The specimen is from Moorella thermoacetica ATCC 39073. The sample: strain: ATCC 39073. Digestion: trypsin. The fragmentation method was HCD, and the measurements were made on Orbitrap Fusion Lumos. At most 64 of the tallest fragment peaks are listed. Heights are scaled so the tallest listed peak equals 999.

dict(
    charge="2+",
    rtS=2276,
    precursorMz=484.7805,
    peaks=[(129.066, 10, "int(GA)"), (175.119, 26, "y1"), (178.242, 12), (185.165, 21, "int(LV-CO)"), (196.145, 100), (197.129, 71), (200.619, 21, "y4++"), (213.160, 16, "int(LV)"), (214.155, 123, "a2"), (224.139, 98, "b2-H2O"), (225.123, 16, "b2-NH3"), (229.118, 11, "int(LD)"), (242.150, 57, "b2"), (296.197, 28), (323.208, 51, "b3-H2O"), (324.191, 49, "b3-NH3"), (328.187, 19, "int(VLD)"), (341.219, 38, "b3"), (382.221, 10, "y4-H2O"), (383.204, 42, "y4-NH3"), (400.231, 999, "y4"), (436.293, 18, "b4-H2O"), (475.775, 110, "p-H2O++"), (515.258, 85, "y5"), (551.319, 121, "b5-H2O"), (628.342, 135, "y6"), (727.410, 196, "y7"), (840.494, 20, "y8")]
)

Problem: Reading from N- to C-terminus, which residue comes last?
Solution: R, that is, arginine.

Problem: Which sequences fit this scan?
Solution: QLVLDPGAR
Assignment confidence: 99%

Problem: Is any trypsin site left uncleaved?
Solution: None present.

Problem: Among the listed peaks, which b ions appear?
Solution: b2 and b3.